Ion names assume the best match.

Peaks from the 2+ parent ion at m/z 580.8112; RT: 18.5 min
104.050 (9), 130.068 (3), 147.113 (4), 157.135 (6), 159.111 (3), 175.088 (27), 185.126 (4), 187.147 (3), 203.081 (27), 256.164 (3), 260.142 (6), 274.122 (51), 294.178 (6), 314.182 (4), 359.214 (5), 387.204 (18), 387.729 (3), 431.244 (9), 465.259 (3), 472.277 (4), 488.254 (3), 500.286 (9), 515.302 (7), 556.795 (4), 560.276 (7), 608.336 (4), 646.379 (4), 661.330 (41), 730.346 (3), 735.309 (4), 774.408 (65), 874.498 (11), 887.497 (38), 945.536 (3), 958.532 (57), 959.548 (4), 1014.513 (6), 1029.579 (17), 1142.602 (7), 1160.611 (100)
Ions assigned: 104.05 M immonium, 147.11 y1, 175.09 a2, 185.13 internal AI, 203.08 b2, 256.16 internal AAI, 274.12 b3, 294.18 y2, 387.20 b4, 431.24 y3, 500.29 b5, 560.28 y4, 661.33 y5, 774.41 y6, 887.50 y7, 958.53 y8, 1014.51 b9, 1029.58 y9, 1160.61 precursor
Top candidate: MAAILTEHFK
Match confidence: 99%
Formula: C53H85N13O14S | Monoisotopic mass: 1159.6060 Da | Precursor error: +1.6 ppm | Matched intensity: 84% | Cleavages seen: 9 of 9 | Order taken from the database: none

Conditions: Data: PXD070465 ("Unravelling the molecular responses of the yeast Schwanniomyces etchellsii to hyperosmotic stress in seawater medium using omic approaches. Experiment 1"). Conditions of this sample: organism: Schwanniomyces etchellsii; strain: CECT 11406; material: yeast cells. The digest was prepared with trypsin. Instrument used: TripleTOF 6600+.